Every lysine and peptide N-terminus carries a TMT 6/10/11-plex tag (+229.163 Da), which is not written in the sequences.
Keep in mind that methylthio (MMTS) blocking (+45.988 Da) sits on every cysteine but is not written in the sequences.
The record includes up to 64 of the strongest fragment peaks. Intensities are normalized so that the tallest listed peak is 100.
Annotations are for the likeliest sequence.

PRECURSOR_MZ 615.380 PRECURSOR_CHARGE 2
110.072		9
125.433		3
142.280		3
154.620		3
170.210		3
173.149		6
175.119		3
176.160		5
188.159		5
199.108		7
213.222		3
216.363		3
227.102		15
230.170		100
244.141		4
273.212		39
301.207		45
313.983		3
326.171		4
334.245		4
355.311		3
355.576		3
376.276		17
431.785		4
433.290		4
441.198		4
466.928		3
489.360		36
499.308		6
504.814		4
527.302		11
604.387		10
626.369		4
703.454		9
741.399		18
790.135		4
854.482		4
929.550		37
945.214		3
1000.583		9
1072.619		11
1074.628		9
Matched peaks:
intact tag: 230.170
b1: 301.207
a1: 273.212
y6: 929.550
y2: 489.360
b5: 741.399
y1: 376.276
internal PE: 227.102
b3: 527.302
y3: 604.387
y4: 703.454
internal PE-CO: 199.108
a3: 499.308
internal PEVD: 441.198
b6: 854.482
internal PEV: 326.171
b4: 626.369
Ranking:
* APEVDLK, probability 95%
PTMs: only the fixed ones; Monoisotopic mass: 1228.7433 Da; Intensity explained: 76%; Bond coverage: 5 of 6; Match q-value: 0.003; Order not fixed by the main ion series: P2-E3

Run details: Species: Oryctolagus cuniculus. LV myocardium lysed in SDC/urea, TCEP/MMTS, acetone precipitation, Lys-C/trypsin digestion, TMT 10-plex labelling and pooling, high-pH reversed-phase fractionation, microflow (HALO C18, 1 mm) or nanoflow LC on Q Exactive Plus, positive mode MS2. Sample conditions: strain: New Zealand White; material: left ventricular myocardium; tmt channels: daunorubicin-treated and saline control, 3 animals each. Proteolytic enzyme: trypsin. Fragmented by HCD.